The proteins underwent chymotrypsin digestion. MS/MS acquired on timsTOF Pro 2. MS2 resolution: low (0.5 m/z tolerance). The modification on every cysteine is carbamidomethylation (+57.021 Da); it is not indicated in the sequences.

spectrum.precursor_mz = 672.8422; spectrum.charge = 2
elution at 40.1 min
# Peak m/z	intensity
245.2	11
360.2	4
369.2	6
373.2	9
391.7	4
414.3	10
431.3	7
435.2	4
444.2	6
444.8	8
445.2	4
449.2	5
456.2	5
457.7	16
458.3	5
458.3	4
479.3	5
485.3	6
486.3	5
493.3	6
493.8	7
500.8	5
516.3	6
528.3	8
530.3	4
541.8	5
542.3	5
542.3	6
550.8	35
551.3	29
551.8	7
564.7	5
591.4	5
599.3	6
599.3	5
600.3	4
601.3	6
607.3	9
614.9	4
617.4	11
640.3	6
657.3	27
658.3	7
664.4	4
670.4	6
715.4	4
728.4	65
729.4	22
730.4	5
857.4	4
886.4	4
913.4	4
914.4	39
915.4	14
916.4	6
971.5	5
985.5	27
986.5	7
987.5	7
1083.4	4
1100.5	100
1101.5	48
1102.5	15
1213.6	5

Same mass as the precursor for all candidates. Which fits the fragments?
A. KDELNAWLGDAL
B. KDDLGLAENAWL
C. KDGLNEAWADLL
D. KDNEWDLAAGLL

C, i.e. KDGLNEAWADLL. Count the b and y ions that match: 8 for A, 4 for B, 16 for C and 10 for D.

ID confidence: 99%
Peak annotations: 245.2 (y2) | 360.2 (y3) | 414.3 (b4) | 431.3 (y4) | 457.7 (b8++) | 528.3 (b5) | 550.8 (b10++) | 599.3 (y5-H2O) | 607.3 (b11++) | 617.4 (y5) | 640.3 (b6-NH3) | 657.3 (b6) | 658.3 (b6 13C) | 670.4 (y6-H2O) | 728.4 (b7) | 729.4 (b7 13C) | 886.4 (a8) | 913.4 (y8-H2O) | 914.4 (b8) | 915.4 (b8 13C) | 985.5 (b9) | 986.5 (b9 13C) | 1083.4 (b10-NH3) | 1100.5 (b10) | 1213.6 (b11)